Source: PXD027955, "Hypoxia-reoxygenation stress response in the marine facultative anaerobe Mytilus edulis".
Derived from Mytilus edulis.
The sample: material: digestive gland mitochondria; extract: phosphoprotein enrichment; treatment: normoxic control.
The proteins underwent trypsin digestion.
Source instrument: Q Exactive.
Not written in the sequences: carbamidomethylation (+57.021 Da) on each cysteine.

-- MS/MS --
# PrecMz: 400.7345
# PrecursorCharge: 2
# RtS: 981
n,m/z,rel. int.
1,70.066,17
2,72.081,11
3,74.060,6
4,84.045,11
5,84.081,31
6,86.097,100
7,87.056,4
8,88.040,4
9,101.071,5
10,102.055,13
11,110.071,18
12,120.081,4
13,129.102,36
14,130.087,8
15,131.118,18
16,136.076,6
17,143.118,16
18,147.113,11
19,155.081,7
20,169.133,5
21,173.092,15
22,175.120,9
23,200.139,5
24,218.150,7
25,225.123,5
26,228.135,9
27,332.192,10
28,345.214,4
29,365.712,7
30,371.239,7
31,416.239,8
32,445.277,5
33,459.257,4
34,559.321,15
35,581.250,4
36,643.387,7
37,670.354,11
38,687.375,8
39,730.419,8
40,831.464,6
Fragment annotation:
  147.113 y1 +K
  218.150 y2 +A
  332.192 y3 +N
  445.277 y4 +L
  559.321 y5 +N
  687.375 y6 +Q
  129.102 y1-H2O
  130.087 y1-NH3
  200.139 y2-H2O
  670.354 y6-NH3
  225.123 b2-NH3
  84.045 imm Q-NH3
  84.081 imm K-NH3
  86.097 imm L/I
  87.056 imm N
  101.071 imm Q
ID: LQNLNAK
ID confidence: near certain
Monoisotopic mass: 799.4552 Da; Precursor error: -0.9 ppm; Matched intensity: 56%; Backbone bonds with an ion: 6 of 6